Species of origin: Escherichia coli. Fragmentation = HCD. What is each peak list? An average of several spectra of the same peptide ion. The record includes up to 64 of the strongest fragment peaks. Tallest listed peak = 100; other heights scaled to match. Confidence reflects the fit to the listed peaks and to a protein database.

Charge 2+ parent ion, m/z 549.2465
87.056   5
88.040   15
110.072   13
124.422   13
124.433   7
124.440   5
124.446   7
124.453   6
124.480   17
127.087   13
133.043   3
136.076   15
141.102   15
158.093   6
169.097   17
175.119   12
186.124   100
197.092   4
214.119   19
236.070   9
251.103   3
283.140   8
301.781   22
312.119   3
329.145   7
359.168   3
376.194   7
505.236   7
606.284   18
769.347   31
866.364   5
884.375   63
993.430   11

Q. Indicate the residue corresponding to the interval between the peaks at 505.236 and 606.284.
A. Taking the difference yields 101.048, in agreement with threonine (T), residue mass 101.048.

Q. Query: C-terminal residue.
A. R, arginine.

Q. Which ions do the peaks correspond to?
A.
| m/z | ion |
|---|---|
| 175.119 | y1 +R |
| 376.194 | y3 +NS |
| 505.236 | y4 +E |
| 606.284 | y5 +T |
| 769.347 | y6 +Y |
| 884.375 | y7 +D |
| 214.119 | b2 +NV |
| 329.145 | b3 +D |
| 158.093 | y1-NH3 |
| 359.168 | y3-NH3 |
| 866.364 | y7-H2O |
| 197.092 | b2-NH3 |
| 312.119 | b3-NH3 |
| 87.056 | a1 |
| 186.124 | a2 |
| 88.040 | immonium D |
| 136.076 | immonium Y |

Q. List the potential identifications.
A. NVDYTENSR (0.99)

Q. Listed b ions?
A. b2 and b3.

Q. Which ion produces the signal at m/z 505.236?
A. What appears at m/z 505.236 is y4, namely the last 4 residues (ENSR), charge 1+.

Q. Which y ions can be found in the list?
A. y1, y3, y4, y5, y6 and y7.

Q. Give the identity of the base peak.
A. The ion a2 accounts for m/z 186.124: the first 2 residues (NV), charge 1+, minus CO.